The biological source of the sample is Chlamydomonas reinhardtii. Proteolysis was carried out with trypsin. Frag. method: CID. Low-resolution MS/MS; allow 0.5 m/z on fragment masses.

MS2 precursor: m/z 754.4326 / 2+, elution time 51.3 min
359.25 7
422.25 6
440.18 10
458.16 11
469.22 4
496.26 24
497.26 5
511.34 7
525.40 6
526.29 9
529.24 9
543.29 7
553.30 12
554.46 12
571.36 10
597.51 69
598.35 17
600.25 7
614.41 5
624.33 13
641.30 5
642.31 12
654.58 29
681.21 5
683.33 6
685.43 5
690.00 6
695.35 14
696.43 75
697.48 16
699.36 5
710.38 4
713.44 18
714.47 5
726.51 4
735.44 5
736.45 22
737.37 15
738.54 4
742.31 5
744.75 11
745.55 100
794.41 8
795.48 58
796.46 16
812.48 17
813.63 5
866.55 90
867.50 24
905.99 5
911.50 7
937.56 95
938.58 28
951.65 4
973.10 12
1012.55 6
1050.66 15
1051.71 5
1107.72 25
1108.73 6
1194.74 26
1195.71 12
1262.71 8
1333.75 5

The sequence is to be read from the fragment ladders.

The neutral mass calculated from the precursor m/z 754.4326 and charge 2+ is 1506.851 Da.

We read the y series from the C-terminus, starting from water plus a proton (19.018):
y? 359.25: +340.23 = a gap that this step does not resolve
y? 496.26: +137.01 = H
y? 597.51: +101.25 = T
y? 696.43: +98.92 = V
y? 795.48: +99.05 = V
y? 866.55: +71.07 = A
y? 937.56: +71.01 = A
y? 1050.66: +113.10 = L/I
y? 1107.72: +57.06 = G
y? 1194.74: +87.02 = S
MH+ - last y ion: 313.12 = a gap that this step does not resolve

b ladder, read from the N-terminal end, beginning with a proton (1.007):
b? 458.16: +457.15 = a gap that this step does not resolve
b? 571.36: +113.20 = L/I
b? 642.31: +70.95 = A
b? 713.44: +71.13 = A
b? 812.48: +99.04 = V
b? 911.50: +99.02 = V
b? 1012.55: +101.05 = T
b? 1262.71: +250.16 = a gap consistent with H + L/I, or S + Y
b? 1333.75: +71.04 = A
How far from the last b ion to MH+ minus water? 156.10 = R

The complement of y 359.25 lies 113.09 from b 1262.71: L/I

Sequence with mass gaps: {313.12}SGLAAVVTHLAR. I and L are not distinguished.

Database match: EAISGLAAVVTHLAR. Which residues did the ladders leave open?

Gap 313.12 -> EAI (313.164)
The peptide's calculated mass is 1506.852 Da.

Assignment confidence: 0.99
Fragment matches:
* 745.55 = precursor-H2O++
* 937.56 = y9
* 866.55 = y8
* 696.43 = y6
* 597.51 = y5
* 795.48 = y7
* 654.58 = y13++
* 938.58 = y9 13C
* 1194.74 = y12
* 1107.72 = y11
* 867.50 = y8 13C
* 496.26 = y4
* 713.44 = b8
* 812.48 = b9
* 598.35 = y5 13C
* 796.46 = y7 13C
* 697.48 = y6 13C
* 1050.66 = y10
* 695.35 = b8-H2O
* 624.33 = b7-H2O
* 553.30 = b6-H2O
* 642.31 = b7
* 1195.71 = y12 13C
* 458.16 = b5
* 440.18 = b5-H2O
* 571.36 = b6
* 794.41 = b9-H2O
* 1262.71 = b13
* 543.29 = a6
* 911.50 = b10
* 359.25 = y3
* 690.00 = y14++
* 1108.73 = y11 13C
* 1012.55 = b11
* 714.47 = b8 13C
* 614.41 = a7
* 685.43 = a8
* 1333.75 = b14
* 1051.71 = y10 13C
* 497.26 = y4 13C
* 813.63 = b9 13C
* 469.22 = y9++